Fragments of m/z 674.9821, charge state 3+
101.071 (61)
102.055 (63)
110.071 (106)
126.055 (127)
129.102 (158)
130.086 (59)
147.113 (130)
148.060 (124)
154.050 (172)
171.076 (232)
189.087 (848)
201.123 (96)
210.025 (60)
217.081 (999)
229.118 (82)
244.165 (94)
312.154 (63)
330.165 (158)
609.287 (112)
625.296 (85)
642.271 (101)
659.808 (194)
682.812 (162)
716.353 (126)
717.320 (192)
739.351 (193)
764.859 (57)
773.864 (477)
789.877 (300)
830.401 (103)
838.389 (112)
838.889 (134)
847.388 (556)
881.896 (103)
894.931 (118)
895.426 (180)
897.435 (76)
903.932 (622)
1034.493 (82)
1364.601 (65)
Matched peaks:
| m/z | ion |
|---|---|
| 148.060 | y1 |
| 642.271 | y5 |
| 897.435 | y7 |
| 1034.493 | y8 |
| 625.296 | y10(2+) |
| 1364.601 | y11 |
| 682.812 | y11(2+) |
| 739.351 | y12(2+) |
| 789.877 | y13(2+) |
| 847.388 | y14(2+) |
| 903.932 | y15(2+) |
| 217.081 | b2 |
| 330.165 | b3 |
| 881.896 | b15(2+) |
| 838.389 | y14-18(2+) |
| 838.889 | y14-17(2+) |
| 894.931 | y15-18(2+) |
| 895.426 | y15-17(2+) |
| 312.154 | b3-18 |
| 189.087 | a2 |
| 201.123 | int. LD-28 |
| 229.118 | int. LD |
| 101.071 | imm(Q) |
| 102.055 | imm(E) |
| 110.071 | imm(H) |
Interpretation: SELDTIDSQHRVHEDIE, 0.99
Elemental formula: C83H131N25O34
Calculated monoisotopic mass: 2021.9290 Da
Error: -2.2 ppm
Intensity explained: 71%
Bond coverage: 11 of 16
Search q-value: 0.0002
Source protein: Excitatory amino acid transporter 2 (SLC1A2, P43004)
Position in protein: 499-515
Neutral mass: 2021.924 Da
Specificity: one end was not made by the enzyme
Stretches of unproven order: S1-E2, S8-Q9, R11-V12, H13-D15

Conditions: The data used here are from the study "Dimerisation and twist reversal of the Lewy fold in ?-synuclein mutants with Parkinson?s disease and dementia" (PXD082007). Species sampled: Homo sapiens. The sample: material: brain; extract: sarkosyl-insoluble fraction; method: label-free LC-MS/MS, Q Exactive Plus. The digesting enzyme was trypsin. The spectra were recorded with HCD fragmentation.